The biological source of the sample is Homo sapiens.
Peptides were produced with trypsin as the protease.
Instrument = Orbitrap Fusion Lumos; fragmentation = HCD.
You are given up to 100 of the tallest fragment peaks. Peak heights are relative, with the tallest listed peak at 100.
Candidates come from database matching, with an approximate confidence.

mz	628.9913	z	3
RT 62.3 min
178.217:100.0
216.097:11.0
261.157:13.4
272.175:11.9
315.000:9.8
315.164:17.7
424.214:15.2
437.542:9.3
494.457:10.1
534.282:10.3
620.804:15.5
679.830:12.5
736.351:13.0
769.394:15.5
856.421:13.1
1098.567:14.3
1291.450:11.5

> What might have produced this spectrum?
VSQVIMEK(gg)STMLYNK
Match probability: 0.99
Not ruled out: none found

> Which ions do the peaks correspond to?
y2 +NK at 261.157; y3 +Y at 424.214; y6 +TML at 769.394; y7 +S at 856.421; y8 +K(gg) at 1098.567; y10++ +ME at 679.830; b3 +VSQ at 315.164

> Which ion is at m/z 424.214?
The ion at m/z 424.214 is y3, corresponding to the last 3 residues (YNK), charge 1+.

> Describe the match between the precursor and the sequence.
The calculated m/z equals 628.9901; accordingly, the error equals +1.9 ppm.

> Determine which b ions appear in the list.
b3.

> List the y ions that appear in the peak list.
y2, y3, y6, y7, y8 and y10.